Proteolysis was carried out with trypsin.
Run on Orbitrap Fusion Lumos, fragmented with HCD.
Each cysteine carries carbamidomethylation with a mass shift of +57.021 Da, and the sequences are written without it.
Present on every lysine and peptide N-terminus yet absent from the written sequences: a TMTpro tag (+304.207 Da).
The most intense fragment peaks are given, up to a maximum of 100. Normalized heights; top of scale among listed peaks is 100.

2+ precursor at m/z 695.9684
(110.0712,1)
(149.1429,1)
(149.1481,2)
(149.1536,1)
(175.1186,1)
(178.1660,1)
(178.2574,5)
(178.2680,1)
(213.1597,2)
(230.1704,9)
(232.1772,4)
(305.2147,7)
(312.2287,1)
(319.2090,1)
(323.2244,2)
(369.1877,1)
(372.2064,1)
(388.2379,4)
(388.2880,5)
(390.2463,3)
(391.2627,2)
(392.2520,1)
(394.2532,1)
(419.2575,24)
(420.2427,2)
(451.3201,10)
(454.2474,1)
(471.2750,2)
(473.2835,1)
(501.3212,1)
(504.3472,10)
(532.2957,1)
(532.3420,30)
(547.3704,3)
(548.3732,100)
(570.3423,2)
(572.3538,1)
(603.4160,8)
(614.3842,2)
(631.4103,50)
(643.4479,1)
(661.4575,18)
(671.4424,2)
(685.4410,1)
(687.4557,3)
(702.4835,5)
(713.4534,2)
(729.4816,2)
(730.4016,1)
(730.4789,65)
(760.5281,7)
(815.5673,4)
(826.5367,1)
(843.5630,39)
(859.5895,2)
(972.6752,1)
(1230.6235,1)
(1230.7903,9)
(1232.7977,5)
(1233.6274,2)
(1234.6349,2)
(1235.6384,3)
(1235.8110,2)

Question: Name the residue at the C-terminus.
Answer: K, lysine.

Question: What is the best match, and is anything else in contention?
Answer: NLVVIPK 99%

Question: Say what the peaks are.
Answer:
451.3201,y1+
548.3732,y2+
661.4575,y3+
760.5281,y4+
859.5895,y5+
972.6752,y6+
419.2575,b1+
532.3420,b2+
631.4103,b3+
730.4789,b4+
843.5630,b5+
643.4479,y3-H2O+
614.3842,b3-NH3+
713.4534,b4-NH3+
826.5367,b5-NH3+
391.2627,a1+
504.3472,a2+
603.4160,a3+
702.4835,a4+
815.5673,a5+
687.4557,p-NH3++
213.1597,LV internal
312.2287,LVV internal
305.2147,whole tag

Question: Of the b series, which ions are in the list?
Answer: b1, b2, b3, b4 and b5.

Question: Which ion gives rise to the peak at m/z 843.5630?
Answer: The identity of the m/z 843.5630 peak is b5+: the first 5 residues (NLVVI), charge 1+.

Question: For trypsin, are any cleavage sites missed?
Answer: The peptide contains none.

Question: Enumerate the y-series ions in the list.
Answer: y1, y2, y3, y4, y5 and y6.